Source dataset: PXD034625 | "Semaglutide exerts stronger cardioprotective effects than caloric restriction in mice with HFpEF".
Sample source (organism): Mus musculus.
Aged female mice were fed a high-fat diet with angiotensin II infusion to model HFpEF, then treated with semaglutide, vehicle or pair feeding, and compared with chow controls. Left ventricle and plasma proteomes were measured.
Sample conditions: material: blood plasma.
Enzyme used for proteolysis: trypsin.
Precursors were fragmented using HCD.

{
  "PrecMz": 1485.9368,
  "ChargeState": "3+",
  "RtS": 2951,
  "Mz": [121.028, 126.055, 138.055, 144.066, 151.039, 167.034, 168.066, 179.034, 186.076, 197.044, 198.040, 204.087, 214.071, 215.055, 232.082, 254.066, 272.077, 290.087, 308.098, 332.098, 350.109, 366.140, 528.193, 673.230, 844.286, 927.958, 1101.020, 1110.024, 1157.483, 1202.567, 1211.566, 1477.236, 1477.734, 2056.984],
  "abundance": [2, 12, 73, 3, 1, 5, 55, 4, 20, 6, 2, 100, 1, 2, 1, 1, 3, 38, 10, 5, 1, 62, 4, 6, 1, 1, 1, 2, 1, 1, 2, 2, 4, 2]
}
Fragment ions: nothing assigned
Matches: none found
Measured neutral mass: 4454.789 Da